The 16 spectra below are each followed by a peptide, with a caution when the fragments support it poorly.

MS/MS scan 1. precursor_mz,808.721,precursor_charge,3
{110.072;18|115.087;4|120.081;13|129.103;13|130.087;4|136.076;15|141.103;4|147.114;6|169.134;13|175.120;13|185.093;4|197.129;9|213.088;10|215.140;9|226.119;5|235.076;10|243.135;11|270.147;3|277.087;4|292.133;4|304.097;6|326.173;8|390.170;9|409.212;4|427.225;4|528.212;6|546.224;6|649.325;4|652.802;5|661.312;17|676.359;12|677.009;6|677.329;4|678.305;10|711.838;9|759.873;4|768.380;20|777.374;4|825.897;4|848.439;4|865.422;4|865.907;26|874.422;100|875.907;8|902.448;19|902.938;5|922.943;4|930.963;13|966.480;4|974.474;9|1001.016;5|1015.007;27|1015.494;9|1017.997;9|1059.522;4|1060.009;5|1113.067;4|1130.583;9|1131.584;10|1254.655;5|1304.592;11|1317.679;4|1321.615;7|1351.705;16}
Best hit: LEM[Oxidation]SSLPDLTPTFNKLC[Carbamidomethyl]GNS[Formyl]R
Estimated confidence: weak
Other contenders: LEM[Oxidation]SSLPDLTPT[Formyl]FNKLC[Carbamidomethyl]GNSR - very weak
The site of the modification is ambiguous.
Peak identities (first sequence): 874.422 = y15++ | 865.907 = y15-NH3++ | 768.380 = y13++ | 902.448 = b16++ | 661.312 = y11++ | 175.120 = y1 | 120.081 = imm. F | 930.963 = y16++ | 243.135 = b2 | 1304.592 = y11-NH3 | 235.076 = int M[Oxidation]S | 213.088 = int PD | 711.838 = y12++ | 1017.997 = y18++ | 215.140 = a2 | 390.170 = b3 | 974.474 = y17++ | 1321.615 = y11 | 546.224 = b5-H2O | 652.802 = y11-NH3++ | 865.422 = y15-H2O++ | 825.897 = y14++ | 677.329 = b6 | 759.873 = y13-NH3++

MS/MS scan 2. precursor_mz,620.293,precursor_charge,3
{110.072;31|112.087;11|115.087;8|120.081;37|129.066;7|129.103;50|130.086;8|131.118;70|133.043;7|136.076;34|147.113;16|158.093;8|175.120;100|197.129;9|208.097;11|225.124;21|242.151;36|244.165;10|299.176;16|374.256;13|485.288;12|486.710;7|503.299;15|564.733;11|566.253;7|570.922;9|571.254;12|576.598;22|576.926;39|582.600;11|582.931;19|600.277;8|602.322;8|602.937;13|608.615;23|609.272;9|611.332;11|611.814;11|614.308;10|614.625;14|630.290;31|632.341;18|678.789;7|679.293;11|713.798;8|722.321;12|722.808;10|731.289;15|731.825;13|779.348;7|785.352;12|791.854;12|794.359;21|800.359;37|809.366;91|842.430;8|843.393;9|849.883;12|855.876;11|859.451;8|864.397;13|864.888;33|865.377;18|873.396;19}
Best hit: not identified

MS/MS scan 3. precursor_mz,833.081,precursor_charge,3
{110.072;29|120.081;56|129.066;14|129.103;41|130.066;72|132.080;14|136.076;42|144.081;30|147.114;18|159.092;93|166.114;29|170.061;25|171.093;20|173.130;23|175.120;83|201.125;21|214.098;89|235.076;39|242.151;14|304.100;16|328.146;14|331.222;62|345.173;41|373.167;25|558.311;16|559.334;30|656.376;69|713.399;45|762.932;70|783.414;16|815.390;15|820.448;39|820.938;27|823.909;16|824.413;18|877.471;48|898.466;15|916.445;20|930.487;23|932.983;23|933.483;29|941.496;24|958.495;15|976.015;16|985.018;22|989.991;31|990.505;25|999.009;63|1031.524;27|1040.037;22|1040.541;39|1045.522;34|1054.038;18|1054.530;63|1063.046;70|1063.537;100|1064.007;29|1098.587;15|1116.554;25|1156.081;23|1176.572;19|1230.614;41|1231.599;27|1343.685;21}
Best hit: WWQS[Formyl]QNDVNPVSLQLDLDRR
Estimated confidence: strong
Calculated monoisotopic mass: 2496.2146 Da
Intensity explained: 48%
Peak identities: 159.092 = imm. W | 175.120 = y1 | 762.932 = y13++ | 1063.046 = y18++ | 656.376 = y11++ | 999.009 = y17++ | 1054.530 = y18-NH3++ | 331.222 = y2 | 877.471 = y15++ | 713.399 = y12++ | 345.173 = a2 | 820.448 = y14++ | 559.334 = y4 | 166.114 = y2++ | 933.483 = y16-NH3++ isotope | 990.505 = y17-NH3++ | 373.167 = b2 | 941.496 = y16++ | 932.983 = y16-NH3++ | 173.130 = int SL-CO | 1156.081 = y19++ | 201.125 = int SL | 1054.038 = y18-H2O++ | 558.311 = y9++ | 1098.587 = y9-NH3 | 242.151 = int LQ

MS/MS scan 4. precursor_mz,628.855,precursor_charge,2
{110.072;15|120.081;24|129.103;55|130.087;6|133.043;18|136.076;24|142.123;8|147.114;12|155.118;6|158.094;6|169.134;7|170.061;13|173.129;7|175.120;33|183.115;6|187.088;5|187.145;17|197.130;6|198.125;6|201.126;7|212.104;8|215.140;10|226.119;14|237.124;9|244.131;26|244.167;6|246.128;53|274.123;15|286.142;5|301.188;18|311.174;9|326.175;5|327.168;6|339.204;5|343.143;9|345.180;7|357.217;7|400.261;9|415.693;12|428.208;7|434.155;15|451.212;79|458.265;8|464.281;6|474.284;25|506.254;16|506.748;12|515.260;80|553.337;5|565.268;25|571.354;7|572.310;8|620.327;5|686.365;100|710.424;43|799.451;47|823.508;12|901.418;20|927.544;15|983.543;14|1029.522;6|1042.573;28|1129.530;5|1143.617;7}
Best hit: LTN[Deamidated]KLPDLWR
Estimated confidence: very strong
Calculated monoisotopic mass: 1255.6925 Da
Intensity explained: 31%
Peak identities: 686.365 = y5 | 799.451 = y6 | 175.120 = y1 | 1042.573 = y8 | 474.284 = y3 | 187.145 = a2 | 927.544 = y7 | 215.140 = b2 | 572.310 = y9++ | 458.265 = b4 | 345.180 = int TN[Deamidated]K | 357.217 = int N[Deamidated]KL | 1143.617 = y9 | 327.168 = int TN[Deamidated]K-H2O | 197.130 = b2-H2O | 158.094 = y1-NH3 | 464.281 = y7++ | 326.175 = int LPD | 553.337 = b5-H2O

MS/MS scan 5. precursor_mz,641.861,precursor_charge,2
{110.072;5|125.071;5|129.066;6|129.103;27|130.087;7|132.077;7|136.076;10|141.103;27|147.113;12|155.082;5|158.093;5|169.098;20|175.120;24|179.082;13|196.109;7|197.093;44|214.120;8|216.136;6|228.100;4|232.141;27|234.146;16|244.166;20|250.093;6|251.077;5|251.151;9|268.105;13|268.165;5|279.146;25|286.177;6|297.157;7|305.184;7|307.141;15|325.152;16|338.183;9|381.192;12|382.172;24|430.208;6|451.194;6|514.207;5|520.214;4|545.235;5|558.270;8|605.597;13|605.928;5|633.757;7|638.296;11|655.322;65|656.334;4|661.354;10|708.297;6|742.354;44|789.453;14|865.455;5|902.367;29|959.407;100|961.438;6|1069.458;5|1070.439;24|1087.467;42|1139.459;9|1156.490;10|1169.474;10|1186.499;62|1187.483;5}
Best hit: NH[Oxidation]IIKDQLASK
Estimated confidence: weak
Peak identities: 129.103 = y1-H2O | 234.146 = y2 | 789.453 = y7 | 268.105 = b2 | 147.113 = y1 | 381.192 = b3 | 661.354 = y6 | 305.184 = y3 | 130.087 = y1-NH3 | 216.136 = y2-H2O | 250.093 = b2-H2O | 110.072 = imm. H | 251.077 = b2-NH3 | 865.455 = b7

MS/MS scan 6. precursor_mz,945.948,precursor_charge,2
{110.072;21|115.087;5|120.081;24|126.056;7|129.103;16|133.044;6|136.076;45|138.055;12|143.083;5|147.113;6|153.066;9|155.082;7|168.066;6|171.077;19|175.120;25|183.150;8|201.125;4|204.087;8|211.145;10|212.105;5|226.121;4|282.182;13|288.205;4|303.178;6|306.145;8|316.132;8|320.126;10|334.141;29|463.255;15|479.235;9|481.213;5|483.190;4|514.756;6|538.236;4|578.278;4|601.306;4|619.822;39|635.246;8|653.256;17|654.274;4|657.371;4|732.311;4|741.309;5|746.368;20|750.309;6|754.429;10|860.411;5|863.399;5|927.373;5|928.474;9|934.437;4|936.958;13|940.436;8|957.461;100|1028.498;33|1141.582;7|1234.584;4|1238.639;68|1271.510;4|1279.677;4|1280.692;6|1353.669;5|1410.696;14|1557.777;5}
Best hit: [Acetyl]-AGYFGDPLAPNPADKC[Carbamidomethyl]R
Estimated confidence: strong
Calculated monoisotopic mass: 1889.8730 Da
Intensity explained: 79%
Peak identities: 957.461 = y8 | 1238.639 = y11 | 136.076 = imm. Y | 619.822 = y11++ | 1028.498 = y9 | 334.141 = b3 | 175.120 = y1 | 120.081 = imm. F | 746.368 = y6 | 171.077 = b2 | 653.256 = b6 | 463.255 = y3 | 1410.696 = y13 | 936.958 = precursor-H2O++ | 282.182 = int PLA | 211.145 = int PL | 320.126 = int FGD | 153.066 = b2-H2O | 479.235 = y8++ | 183.150 = int PL-CO | 316.132 = b3-H2O | 940.436 = y8-NH3 | 306.145 = a3 | 635.246 = b6-H2O | 1141.582 = y10 | 750.309 = b7 | 514.756 = y9++ | 133.044 = imm. C(cam) | 481.213 = b4 | 863.399 = b8 | 1353.669 = y12 | 860.411 = y7 | 212.105 = int PN | 1557.777 = y14 | 143.083 = a2 | 538.236 = b5 | 934.437 = b9 | 578.278 = y4 | 483.190 = int YFGD | 732.311 = b7-H2O

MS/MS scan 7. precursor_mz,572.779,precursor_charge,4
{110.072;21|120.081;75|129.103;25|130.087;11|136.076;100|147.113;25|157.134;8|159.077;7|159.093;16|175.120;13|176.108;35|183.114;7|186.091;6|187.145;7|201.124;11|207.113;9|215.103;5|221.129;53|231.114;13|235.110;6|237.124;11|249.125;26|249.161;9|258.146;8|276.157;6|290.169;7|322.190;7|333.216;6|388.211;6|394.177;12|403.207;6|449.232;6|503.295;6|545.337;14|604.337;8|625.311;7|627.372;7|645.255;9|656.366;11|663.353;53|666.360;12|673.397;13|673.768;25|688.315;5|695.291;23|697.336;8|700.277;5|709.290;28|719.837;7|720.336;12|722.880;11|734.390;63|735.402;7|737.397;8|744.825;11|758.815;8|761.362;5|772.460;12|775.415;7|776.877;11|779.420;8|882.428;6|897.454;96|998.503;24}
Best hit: ALHEGVGSGSGSPDGAVVQGLVEK, carrying a calcium ion in place of two protons (+37.947 Da) at an undetermined site
Estimated confidence: weak
Peak identities: 709.290 = b16++ | 673.768 = b15++ | 129.103 = y1-H2O | 147.113 = y1 | 110.072 = imm. H | 545.337 = y5 | 673.397 = y6 | 772.460 = y7 | 130.087 = y1-NH3 | 656.366 = y6-NH3 | 645.255 = b14++ | 157.134 = a2 | 697.336 = y14++ | 758.815 = b17++ | 258.146 = y2-H2O | 625.311 = y12++ | 322.190 = b3 | 276.157 = y2 | 700.277 = b16-H2O++

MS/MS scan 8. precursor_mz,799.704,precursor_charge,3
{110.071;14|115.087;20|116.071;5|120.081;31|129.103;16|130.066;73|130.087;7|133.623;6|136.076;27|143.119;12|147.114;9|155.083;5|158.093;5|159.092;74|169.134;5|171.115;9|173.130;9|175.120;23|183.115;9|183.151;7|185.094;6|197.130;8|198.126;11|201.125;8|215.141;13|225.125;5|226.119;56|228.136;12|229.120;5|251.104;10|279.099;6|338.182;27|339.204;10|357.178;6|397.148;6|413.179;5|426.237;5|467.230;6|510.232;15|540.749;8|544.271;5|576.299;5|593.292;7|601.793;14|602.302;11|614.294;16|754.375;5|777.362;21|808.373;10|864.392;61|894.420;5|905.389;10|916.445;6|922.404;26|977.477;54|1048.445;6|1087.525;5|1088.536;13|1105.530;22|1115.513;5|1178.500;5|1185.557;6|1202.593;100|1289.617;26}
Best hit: LNEH[Oxidation]PSNNWSPQLSYFEYR
Estimated confidence: moderate
Peak identities: 1202.593 = y9 | 159.092 = imm. W | 864.392 = y6 | 226.119 = int PQ | 977.477 = y7 | 120.081 = imm. F | 136.076 = imm. Y | 338.182 = y2 | 1289.617 = y10 | 922.404 = b8 | 175.120 = y1 | 1105.530 = y8 | 777.362 = y5 | 614.294 = y4 | 510.232 = b4 | 110.071 = imm. H | 601.793 = y9++ | 228.136 = b2 | 198.126 = int PQ-CO | 339.204 = int PQL | 251.104 = int SY | 905.389 = b8-NH3 | 808.373 = b7 | 173.130 = int LS-CO | 183.115 = int LS-H2O | 201.125 = int LS | 593.292 = y9-NH3++ | 185.094 = int PS | 397.148 = int NEH[Oxidation] | 467.230 = y3 | 357.178 = b3 | 1185.557 = y9-NH3 | 413.179 = int PSNN | 1178.500 = b10-NH3 | 426.237 = int SPQL | 158.093 = y1-NH3 | 544.271 = y8-H2O++ | 1087.525 = y8-H2O

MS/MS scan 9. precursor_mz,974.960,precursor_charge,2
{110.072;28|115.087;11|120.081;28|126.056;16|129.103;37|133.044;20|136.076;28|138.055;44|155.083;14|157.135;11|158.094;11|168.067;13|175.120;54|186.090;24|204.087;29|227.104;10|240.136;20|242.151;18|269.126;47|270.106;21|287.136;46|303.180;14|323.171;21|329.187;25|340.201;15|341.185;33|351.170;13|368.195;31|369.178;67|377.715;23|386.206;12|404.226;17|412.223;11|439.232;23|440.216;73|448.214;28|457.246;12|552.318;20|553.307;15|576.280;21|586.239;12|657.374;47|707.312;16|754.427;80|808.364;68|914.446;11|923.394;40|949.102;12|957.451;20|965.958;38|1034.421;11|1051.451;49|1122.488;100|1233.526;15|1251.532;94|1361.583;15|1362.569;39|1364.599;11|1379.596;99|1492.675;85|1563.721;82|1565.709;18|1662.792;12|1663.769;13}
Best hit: QGTVALQEAQDTMQGTS[Formyl]R
Estimated confidence: moderate
Other contenders: QGTVALQEAQDTMQGT[Formyl]SR - very weak
The site of the modification is ambiguous.
Peak identities (first sequence): 1122.488 = y10 | 1379.596 = y12 | 1251.532 = y11 | 1492.675 = y13 | 1563.721 = y14 | 440.216 = b5-NH3 | 808.364 = y7 | 369.178 = b4-NH3 | 175.120 = y1 | 1051.451 = y9 | 269.126 = b3-H2O | 287.136 = b3 | 923.394 = y8 | 1362.569 = y12-NH3 | 965.958 = precursor-H2O++ | 368.195 = b4-H2O | 448.214 = y4 | 186.090 = b2 | 439.232 = b5-H2O | 576.280 = y5 | 270.106 = b3-NH3 | 552.318 = b6-H2O | 242.151 = int LQ | 707.312 = y6 | 1361.583 = y12-H2O | 553.307 = b6-NH3 | 1233.526 = y11-H2O | 457.246 = b5 | 1662.792 = y15 | 386.206 = b4 | 158.094 = a2 | 1034.421 = y9-NH3

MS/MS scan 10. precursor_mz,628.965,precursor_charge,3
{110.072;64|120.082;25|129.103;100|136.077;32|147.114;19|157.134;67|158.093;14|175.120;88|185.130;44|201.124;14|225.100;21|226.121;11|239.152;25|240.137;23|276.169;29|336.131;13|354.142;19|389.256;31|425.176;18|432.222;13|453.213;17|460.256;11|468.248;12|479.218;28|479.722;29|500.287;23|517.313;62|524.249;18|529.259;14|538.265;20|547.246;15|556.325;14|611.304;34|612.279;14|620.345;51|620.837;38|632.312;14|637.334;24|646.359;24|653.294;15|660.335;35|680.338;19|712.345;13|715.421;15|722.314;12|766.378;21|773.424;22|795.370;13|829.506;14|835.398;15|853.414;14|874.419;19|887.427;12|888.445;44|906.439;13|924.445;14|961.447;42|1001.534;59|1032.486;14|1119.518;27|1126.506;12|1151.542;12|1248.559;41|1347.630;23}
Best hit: LAESHVESASN[Ammonia-loss]MEQLTR
Estimated confidence: moderate
Peak identities: 175.120 = y1 | 157.134 = a2 | 110.072 = imm. H | 517.313 = y4 | 185.130 = b2 | 961.447 = y8 | 1248.559 = y11 | 389.256 = y3 | 276.169 = y2 | 1119.518 = y10 | 646.359 = y5 | 637.334 = b6 | 500.287 = y4-NH3 | 1347.630 = y12 | 225.100 = int SH | 766.378 = b7 | 538.265 = b5 | 874.419 = y7 | 354.142 = int ESH | 453.213 = int ESHV | 835.398 = b8-H2O | 853.414 = b8 | 158.093 = y1-NH3 | 1032.486 = y9 | 924.445 = b9 | 906.439 = b9-H2O | 336.131 = int ESH-H2O

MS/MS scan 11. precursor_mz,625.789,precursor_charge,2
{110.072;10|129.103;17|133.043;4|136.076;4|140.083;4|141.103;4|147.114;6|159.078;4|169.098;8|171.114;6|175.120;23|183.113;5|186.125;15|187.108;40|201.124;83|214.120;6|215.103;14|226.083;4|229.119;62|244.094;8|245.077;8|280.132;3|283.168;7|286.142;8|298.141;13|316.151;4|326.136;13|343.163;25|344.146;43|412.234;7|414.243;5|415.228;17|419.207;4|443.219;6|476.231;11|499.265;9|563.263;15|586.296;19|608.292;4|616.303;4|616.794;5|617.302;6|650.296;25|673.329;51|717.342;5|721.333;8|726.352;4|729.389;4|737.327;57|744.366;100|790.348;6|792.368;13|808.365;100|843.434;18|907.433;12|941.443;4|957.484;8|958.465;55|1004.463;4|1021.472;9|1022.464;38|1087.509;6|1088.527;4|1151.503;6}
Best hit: VEN[Deamidated]VASSSGPM[Oxidation]R
Estimated confidence: strong
Other contenders: VEN[Deamidated]VASSSGP[Oxidation]MR - very weak
The site of the modification is ambiguous.
Calculated monoisotopic mass: 1249.5609 Da
Intensity explained: 78%
Peak identities (first sequence): 808.365 = y8 | 744.366 = y8-CH4SO | 201.124 = a2 | 229.119 = b2 | 737.327 = y7 | 958.465 = y10-CH4SO | 673.329 = y7-CH4SO | 344.146 = b3 | 187.108 = int N[Deamidated]V-CO | 1022.464 = y10 | 650.296 = y6 | 175.120 = y1 | 586.296 = y6-CH4SO | 843.434 = y9-CH4SO | 563.263 = y5 | 215.103 = int N[Deamidated]V | 326.136 = b3-H2O | 907.433 = y9 | 476.231 = y4 | 499.265 = y5-CH4SO | 286.142 = int N[Deamidated]VA | 245.077 = int EN[Deamidated] | 412.234 = y4-CH4SO | 443.219 = b4 | 1087.509 = y11-CH4SO | 1151.503 = y11 | 790.348 = y8-H2O | 171.114 = int VA | 316.151 = a3 | 419.207 = y3 | 159.078 = int AS

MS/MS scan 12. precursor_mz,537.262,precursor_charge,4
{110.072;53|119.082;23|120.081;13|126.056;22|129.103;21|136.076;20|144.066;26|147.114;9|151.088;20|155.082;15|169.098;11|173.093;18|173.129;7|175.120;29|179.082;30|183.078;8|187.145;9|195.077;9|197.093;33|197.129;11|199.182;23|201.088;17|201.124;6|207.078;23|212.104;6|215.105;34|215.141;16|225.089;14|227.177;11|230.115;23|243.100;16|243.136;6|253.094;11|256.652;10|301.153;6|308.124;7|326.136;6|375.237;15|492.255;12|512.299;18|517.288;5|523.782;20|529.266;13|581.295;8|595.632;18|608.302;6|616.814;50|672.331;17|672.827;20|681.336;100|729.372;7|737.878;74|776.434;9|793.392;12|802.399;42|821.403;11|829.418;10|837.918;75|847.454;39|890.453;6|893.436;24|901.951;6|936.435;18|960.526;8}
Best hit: [Acetyl]-EATQAEIEADRSYQHSLR
Estimated confidence: weak
Peak identities: 681.336 = y11++ | 837.918 = y14++ | 737.878 = y12++ | 110.072 = imm. H | 616.814 = y10++ | 802.399 = y13++ | 215.105 = a2 | 175.120 = y1 | 144.066 = a1 | 893.436 = y15-NH3++ | 230.115 = int TQ | 523.782 = y8++ | 136.076 = imm. Y | 672.827 = y11-NH3++ | 173.093 = int AT | 512.299 = y4 | 201.088 = int AE | 672.331 = y11-H2O++ | 243.100 = b2 | 215.141 = int EI-CO | 375.237 = y3 | 155.082 = int AT-H2O | 225.089 = b2-H2O | 793.392 = y13-H2O++ | 492.255 = y12+++ | 256.652 = y4++ | 581.295 = y9++ | 183.078 = int AE-H2O | 173.129 = int SL-CO | 243.136 = int EI | 201.124 = int SL | 212.104 = int TQ-H2O | 326.136 = b3-H2O | 608.302 = y10-NH3++ | 890.453 = y7 | 901.951 = y15++ | 301.153 = int ATQ

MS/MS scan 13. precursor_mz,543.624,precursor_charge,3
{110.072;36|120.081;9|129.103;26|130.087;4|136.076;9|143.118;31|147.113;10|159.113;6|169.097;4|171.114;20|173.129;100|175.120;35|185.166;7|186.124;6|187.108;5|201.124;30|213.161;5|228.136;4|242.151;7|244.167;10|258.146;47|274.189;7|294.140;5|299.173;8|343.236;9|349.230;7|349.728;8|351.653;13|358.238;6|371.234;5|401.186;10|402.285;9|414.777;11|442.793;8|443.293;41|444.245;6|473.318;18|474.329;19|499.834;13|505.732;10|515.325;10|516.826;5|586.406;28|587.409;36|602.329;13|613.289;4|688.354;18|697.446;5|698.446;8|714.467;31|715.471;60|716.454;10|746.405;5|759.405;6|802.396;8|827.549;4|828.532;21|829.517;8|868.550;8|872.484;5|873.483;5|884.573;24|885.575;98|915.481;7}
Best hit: HPSAH[Carbamidomethyl]DVILEGAGLR
Estimated confidence: very weak
Peak identities: 110.072 = imm. H | 175.120 = y1 | 602.329 = y6 | 351.653 = b6++ | 401.186 = b7++ | 746.405 = y14++ | 294.140 = b5++

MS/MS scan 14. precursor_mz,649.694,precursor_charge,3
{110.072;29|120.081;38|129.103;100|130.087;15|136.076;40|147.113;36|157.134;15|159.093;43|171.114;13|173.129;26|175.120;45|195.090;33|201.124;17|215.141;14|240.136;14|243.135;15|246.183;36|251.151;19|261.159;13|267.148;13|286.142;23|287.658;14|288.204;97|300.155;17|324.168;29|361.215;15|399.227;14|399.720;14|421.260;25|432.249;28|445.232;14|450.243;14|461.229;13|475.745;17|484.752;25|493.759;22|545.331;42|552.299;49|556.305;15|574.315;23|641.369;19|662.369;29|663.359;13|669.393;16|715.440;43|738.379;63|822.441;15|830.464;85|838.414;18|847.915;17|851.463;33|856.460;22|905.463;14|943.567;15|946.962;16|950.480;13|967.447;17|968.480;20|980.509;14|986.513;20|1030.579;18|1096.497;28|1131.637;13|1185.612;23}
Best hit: GHLH[Oxidation]LLETSIDGILADVK
Estimated confidence: weak
Other contenders: GH[Oxidation]LHLLETSIDGILADVK - very weak
The site of the modification is ambiguous.
Peak identities (first sequence): 129.103 = y1-H2O | 830.464 = y8 | 715.440 = y7 | 545.331 = y5 | 147.113 = y1 | 246.183 = y2 | 851.463 = b16++ | 195.090 = b2 | 110.072 = imm. H | 432.249 = y4 | 286.142 = int IDG | 574.315 = b5 | 493.759 = b9-H2O++ | 986.513 = b9-H2O | 1030.579 = y10 | 300.155 = int LAD | 669.393 = b6-H2O | 943.567 = y9 | 361.215 = y3 | 130.087 = y1-NH3 | 556.305 = b5-H2O | 287.658 = b5++ | 450.243 = b8-H2O++ | 399.227 = int IDGI | 399.720 = b7-H2O++ | 461.229 = b4 | 1131.637 = y11

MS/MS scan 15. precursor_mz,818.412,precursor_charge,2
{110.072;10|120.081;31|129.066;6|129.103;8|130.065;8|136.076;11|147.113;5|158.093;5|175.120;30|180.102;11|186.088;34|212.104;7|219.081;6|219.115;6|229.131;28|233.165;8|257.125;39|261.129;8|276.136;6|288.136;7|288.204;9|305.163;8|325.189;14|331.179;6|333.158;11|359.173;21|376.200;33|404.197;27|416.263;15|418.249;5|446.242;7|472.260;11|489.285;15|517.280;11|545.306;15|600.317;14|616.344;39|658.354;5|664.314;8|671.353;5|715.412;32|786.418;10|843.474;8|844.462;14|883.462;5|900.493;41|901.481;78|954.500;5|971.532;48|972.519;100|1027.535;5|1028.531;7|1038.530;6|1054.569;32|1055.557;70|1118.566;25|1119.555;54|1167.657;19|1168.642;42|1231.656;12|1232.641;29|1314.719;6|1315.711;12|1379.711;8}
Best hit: AGGAFLM[Oxidation]AGQ[Deamidated]VAEQLR
Estimated confidence: strong
Calculated monoisotopic mass: 1634.8086 Da
Intensity explained: 70%
Peak identities: 972.519 = y9 | 901.481 = y8 | 1055.557 = y10-CH4SO | 1119.555 = y10 | 1168.642 = y11-CH4SO | 616.344 = y5 | 257.125 = b4 | 186.088 = b3 | 376.200 = a5 | 715.412 = y6 | 120.081 = imm. F | 175.120 = y1 | 1232.641 = y11 | 229.131 = a4 | 404.197 = b5 | 416.263 = y3 | 489.285 = a6 | 545.306 = y4 | 844.462 = y7 | 600.317 = b7-CH4SO | 1315.711 = y12-CH4SO | 333.158 = int GGAF | 517.280 = b6 | 786.418 = precursor-CH4SO++ | 288.204 = y2 | 1379.711 = y12 | 261.129 = int LM[Oxidation] | 664.314 = b7 | 276.136 = int GAF | 219.081 = int M[Oxidation]A | 219.115 = int AF | 129.066 = b2 | 671.353 = b8-CH4SO | 158.093 = a3 | 954.500 = y9-H2O | 883.462 = y8-H2O

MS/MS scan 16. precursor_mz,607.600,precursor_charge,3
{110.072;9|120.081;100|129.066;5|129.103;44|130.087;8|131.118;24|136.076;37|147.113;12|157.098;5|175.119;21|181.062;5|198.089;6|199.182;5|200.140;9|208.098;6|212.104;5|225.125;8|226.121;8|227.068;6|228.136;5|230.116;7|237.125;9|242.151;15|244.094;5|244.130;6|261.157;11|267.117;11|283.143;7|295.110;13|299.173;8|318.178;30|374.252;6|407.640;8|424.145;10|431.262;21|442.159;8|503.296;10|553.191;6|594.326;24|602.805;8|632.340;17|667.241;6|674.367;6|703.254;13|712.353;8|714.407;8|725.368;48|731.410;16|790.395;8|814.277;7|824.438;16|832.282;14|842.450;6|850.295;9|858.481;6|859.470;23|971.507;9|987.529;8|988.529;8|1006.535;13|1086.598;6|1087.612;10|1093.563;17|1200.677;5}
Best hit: EN[Deamidated]GGTENM[Oxidation]FVMYLGNK
Estimated confidence: moderate
Other contenders: ENGGTEN[Deamidated]M[Oxidation]FVMYLGNK - very weak
The site of the modification is ambiguous.
Peak identities (first sequence): 120.081 = imm. F | 725.368 = y6 | 129.103 = y1-H2O | 136.076 = imm. Y | 318.178 = y3 | 594.326 = y5 | 431.262 = y4 | 824.438 = y7 | 832.282 = b8-H2O | 295.110 = int M[Oxidation]F | 703.254 = b7 | 147.113 = y1 | 267.117 = int M[Oxidation]F-CO | 261.157 = y2 | 850.295 = b8 | 971.507 = y8 | 442.159 = b5-H2O | 130.087 = y1-NH3 | 244.130 = y2-NH3 | 227.068 = b2-H2O | 244.094 = int EN

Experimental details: Sample: Homo sapiens. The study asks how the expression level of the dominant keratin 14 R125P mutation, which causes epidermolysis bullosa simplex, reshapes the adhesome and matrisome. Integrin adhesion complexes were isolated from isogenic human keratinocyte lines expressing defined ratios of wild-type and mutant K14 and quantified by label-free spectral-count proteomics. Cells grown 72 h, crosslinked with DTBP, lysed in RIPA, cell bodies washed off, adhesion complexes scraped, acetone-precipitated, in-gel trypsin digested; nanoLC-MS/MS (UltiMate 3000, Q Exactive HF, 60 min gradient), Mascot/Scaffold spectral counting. Peptides were produced with trypsin as the protease. Instrument of acquisition: Q Exactive HF.